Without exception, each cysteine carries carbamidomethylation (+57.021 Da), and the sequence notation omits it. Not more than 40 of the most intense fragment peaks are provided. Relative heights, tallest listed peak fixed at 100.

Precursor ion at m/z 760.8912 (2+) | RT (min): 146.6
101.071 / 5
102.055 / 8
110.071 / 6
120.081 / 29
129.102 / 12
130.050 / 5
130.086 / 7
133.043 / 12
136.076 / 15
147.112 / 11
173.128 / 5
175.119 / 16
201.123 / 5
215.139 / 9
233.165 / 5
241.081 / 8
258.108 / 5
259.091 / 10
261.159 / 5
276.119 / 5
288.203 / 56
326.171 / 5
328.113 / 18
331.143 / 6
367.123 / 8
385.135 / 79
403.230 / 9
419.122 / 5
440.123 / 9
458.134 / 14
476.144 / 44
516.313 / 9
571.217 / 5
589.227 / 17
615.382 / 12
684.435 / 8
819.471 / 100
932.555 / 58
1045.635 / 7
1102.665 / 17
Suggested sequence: (fo)-TECGLLGFVLDLR
Match confidence: 85%
Not ruled out: T(fo)ECGLLGFVLDLR 5%
Too few site-determining ions to place the modification firmly.
Modified residues: formylation on the N-terminus
Molecular formula: C67H109N17O21S
Theoretical neutral mass: 1519.7705 Da
Mass error: -1.7 ppm
Bond coverage: 11 of 12
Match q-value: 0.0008
Protein match: Plasma membrane calcium-transporting ATPase 2 (Atp2b2, Q9R0K7)
Residues: 524-536
Taxon: Mus musculus
Precursor neutral mass: 1519.768 Da
Order taken from the database: G7-F8
What each peak is, assuming the first: {"a1": 102.06, "imm(F)": 120.08, "b1": 130.05, "imm(C(cam))": 133.04, "y1": 175.12, "b2-H2O": 241.08, "b2": 259.09, "y2": 288.20, "internal-CGL": 331.14, "y3": 403.23, "b3": 419.12, "b4-H2O": 458.13, "b4": 476.14, "y4": 516.31, "b5-H2O": 571.22, "b5": 589.23, "y5": 615.38, "y7": 819.47, "y8": 932.56, "y9": 1045.64, "y10": 1102.67}

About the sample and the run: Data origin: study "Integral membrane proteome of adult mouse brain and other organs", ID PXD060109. Organism: Mus musculus. The protease here was trypsin.